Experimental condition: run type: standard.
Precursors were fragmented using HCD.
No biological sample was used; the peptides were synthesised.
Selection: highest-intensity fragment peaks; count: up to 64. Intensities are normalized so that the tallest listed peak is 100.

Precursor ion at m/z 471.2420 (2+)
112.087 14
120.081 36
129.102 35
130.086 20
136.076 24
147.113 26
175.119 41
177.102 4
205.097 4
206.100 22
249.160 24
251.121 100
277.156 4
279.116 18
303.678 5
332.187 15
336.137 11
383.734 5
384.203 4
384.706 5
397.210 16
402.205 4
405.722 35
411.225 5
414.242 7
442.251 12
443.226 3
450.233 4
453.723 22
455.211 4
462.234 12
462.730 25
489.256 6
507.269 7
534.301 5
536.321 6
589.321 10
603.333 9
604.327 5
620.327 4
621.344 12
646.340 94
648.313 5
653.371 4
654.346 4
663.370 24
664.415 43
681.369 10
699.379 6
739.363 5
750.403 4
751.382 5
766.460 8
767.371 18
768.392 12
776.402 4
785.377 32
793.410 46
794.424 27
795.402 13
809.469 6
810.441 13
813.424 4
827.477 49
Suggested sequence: MFGFQRR
Confidence in the match: highly likely, 85%
Alternative assignments: anything else - less likely, 15%
Molecular formula: C42H64N14O9S | Calculated mass: 940.4701 Da | Explained intensity: 52% | Bond coverage: 4 of 6
Peak identities: immonium R-NH3 = 112.09, immonium F = 120.08, y1 = 175.12, FG-CO internal = 177.10, FG internal = 205.10, a2 = 251.12, b2 = 279.12, y4²⁺ = 303.68, y5²⁺ = 332.19, b3 = 336.14, y6-NH3²⁺ = 397.21, y6²⁺ = 405.72, y3-NH3 = 442.25, prec-H2O²⁺ = 462.23, prec-NH3²⁺ = 462.73, GFQR internal = 489.26, y4-NH3 = 589.32, y5-NH3 = 646.34, y5 = 663.37, b6 = 767.37, y6-NH3 = 793.41, y6 = 810.44